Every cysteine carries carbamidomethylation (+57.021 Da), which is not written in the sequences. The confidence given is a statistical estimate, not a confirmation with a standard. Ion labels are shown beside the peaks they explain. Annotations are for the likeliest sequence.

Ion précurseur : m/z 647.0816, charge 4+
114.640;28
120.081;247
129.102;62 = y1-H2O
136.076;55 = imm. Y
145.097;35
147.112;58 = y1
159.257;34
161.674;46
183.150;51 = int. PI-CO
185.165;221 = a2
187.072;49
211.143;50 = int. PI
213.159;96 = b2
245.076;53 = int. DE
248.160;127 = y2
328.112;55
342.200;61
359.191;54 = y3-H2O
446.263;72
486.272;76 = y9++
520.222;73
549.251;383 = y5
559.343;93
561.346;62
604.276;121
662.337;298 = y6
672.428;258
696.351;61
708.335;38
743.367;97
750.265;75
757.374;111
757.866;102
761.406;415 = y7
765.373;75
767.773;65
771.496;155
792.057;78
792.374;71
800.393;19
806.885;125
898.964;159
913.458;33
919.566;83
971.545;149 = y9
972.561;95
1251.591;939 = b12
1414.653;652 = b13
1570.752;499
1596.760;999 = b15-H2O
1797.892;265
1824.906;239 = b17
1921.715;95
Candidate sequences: {"VLTAATQLQATDYVTPIVLGDETK plus a calcium ion in place of two protons (+37.947 Da), site not determined": "40%", "something unlisted": "60%"}

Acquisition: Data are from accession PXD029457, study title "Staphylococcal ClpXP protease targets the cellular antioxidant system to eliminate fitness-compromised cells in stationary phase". Sample origin: Staphylococcus aureus. Proteins were proteolysed with trypsin. Mass spectrometer used: Orbitrap Fusion Lumos.